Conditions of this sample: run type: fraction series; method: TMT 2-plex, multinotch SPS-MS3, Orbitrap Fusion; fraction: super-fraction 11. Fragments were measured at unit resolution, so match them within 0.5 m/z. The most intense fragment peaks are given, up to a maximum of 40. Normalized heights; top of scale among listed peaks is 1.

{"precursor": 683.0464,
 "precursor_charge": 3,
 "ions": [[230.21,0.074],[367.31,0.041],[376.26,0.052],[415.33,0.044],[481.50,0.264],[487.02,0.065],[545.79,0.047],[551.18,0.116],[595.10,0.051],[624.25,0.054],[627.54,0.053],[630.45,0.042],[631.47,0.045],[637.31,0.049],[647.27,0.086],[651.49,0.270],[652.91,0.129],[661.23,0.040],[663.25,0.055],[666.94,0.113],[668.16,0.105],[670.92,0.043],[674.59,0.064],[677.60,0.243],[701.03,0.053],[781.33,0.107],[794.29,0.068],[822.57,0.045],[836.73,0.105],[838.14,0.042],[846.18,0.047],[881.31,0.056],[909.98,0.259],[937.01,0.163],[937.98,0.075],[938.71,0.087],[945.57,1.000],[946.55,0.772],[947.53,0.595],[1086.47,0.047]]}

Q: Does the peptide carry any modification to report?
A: Yes, the peptide bears a TMT 6/10/11-plex tag on the N-terminus, carbamidomethylation on C4, a TMT 6/10/11-plex tag on K10 and a TMT 6/10/11-plex tag on K11.

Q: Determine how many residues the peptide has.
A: Residues: 11.

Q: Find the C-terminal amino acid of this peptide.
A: K, that is, lysine.

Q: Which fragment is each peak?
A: y1 (376.26); y2++ (367.31); y4++ (481.50); y5++ (545.79); y6++ (627.54); y7++ (701.03); y8++ (781.33); b3 (487.02); b4 (647.27); b5 (794.29); b7 (1086.47); b10++ (836.73)

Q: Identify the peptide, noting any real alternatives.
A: [+229.1629]-GSIC[+57.0215]FYENNK[+229.1629]K[+229.1629]
Estimated probability: 0.99